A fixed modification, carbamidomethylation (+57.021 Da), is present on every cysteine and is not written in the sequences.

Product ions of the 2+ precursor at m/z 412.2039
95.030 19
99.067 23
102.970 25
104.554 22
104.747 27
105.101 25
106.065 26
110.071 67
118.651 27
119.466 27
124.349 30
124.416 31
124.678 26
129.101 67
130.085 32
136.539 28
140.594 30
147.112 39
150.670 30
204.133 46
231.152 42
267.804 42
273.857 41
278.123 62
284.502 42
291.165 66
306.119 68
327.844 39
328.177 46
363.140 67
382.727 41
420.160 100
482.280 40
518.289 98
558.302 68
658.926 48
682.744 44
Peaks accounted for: 110.071 = imm H, 129.101 = y1-H2O, 130.085 = y1-NH3, 147.112 = y1, 204.133 = y2, 278.123 = a3, 291.165 = y3, 306.119 = b3, 328.177 = y7^2, 363.140 = b4, 420.160 = b5, 518.289 = y6
Potential peptides:
1. AD(-h2o)HGGISGK 0.90
Mods: dehydration on D2
Formula: C34H54N12O12
Monoisotopic mass: 822.3984 Da
Precursor mass error: -6.3 ppm
Explained intensity: 47%
Bond coverage: 7 of 8
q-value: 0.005
Precursor neutral mass: 822.393 Da
Stretches of unproven order: A1-D2

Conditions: Protease used: trypsin. Acquisition: HCD on Orbitrap Fusion Lumos.